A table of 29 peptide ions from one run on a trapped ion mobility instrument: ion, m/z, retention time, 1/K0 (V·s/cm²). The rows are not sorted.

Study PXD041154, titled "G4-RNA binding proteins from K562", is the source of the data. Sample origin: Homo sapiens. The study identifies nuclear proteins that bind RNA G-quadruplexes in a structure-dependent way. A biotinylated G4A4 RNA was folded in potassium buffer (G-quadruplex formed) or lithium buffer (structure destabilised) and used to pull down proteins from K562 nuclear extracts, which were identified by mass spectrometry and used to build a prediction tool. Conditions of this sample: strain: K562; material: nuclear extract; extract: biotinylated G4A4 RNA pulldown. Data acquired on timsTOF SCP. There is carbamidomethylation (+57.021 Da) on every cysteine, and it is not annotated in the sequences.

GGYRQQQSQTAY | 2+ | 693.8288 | 11.8 min | 0.927
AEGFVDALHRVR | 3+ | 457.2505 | 20.4 min | 0.741
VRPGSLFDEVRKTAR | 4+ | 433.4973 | 20.2 min | 0.746
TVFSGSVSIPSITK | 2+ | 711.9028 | 30.0 min | 0.975
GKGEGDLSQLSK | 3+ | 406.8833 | 13.1 min | 0.688
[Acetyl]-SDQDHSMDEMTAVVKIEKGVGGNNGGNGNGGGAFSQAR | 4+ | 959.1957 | 29.4 min | 1.035
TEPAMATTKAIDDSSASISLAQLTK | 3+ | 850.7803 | 30.6 min | 1.117
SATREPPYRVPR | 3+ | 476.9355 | 11.8 min | 0.834
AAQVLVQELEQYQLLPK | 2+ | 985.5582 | 42.0 min | 1.204
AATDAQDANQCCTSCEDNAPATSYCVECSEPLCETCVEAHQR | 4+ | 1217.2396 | 23.0 min | 0.967
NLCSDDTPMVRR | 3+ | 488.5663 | 15.0 min | 0.771
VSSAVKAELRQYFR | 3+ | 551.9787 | 23.8 min | 0.836
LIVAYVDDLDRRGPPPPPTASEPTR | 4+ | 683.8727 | 26.0 min | 0.999
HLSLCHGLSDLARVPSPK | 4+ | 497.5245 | 22.9 min | 0.836
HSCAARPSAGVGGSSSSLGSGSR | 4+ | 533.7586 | 9.7 min | 0.874
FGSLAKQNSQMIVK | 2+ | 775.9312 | 18.0 min | 1.073
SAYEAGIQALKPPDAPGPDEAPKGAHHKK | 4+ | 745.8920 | 17.4 min | 0.965
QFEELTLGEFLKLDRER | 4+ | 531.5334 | 36.7 min | 0.798
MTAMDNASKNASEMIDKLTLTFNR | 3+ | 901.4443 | 40.7 min | 1.088
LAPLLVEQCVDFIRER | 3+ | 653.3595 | 35.1 min | 0.893
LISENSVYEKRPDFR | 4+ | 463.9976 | 18.8 min | 0.768
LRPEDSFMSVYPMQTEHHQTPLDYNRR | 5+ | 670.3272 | 24.9 min | 0.933
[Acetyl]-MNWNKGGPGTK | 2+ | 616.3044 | 19.5 min | 0.891
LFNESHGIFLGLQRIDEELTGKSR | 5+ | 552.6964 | 39.2 min | 0.841
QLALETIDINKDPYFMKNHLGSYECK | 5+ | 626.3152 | 30.1 min | 0.894
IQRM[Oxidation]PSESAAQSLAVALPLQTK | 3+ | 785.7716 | 27.9 min | 1.031
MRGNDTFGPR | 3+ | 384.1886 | 11.8 min | 0.680
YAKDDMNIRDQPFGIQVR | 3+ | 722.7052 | 24.1 min | 0.968
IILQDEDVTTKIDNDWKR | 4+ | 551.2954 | 25.6 min | 0.814